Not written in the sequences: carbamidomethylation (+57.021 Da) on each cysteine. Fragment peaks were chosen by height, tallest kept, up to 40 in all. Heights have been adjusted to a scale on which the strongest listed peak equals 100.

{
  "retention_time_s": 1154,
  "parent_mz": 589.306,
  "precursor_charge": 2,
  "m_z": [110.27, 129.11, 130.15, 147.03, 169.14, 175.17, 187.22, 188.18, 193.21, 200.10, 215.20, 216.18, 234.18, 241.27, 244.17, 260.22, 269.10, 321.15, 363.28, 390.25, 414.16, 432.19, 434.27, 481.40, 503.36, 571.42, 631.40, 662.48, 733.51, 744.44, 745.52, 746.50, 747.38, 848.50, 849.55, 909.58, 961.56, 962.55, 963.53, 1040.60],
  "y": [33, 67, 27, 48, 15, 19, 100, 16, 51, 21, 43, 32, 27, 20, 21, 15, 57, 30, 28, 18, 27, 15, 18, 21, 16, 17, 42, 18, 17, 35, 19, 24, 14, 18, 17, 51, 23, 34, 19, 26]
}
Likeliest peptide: HMYAQIISSK, 0.99
Modifications: none
Chemical formula: C52H84N14O15S
Monoisotopic mass: 1176.5961 Da
Matched intensity: 46%
Backbone bonds with an ion: 9 of 9
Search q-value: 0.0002
Observed mass: 1176.597 Da
Annotated peaks:
y_1-H2O	129.11
y_1	147.03
y_2	234.18
a_2	241.27
b_2	269.10
y_3	321.15
b_3-H2O	414.16
b_3	432.19
y_4	434.27
b_4	503.36
b_5	631.40
b_6	744.44
b_6 isotope	745.52
y_7	746.50
y_7 isotope	747.38
y_8	909.58
y_9	1040.60

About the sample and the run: Material from Buchnera aphidicola str. APS (Acyrthosiphon pisum) was analysed. Proteins were digested with trypsin. Instrument of acquisition: Orbitrap Fusion. MS2 resolution: low (0.5 m/z tolerance).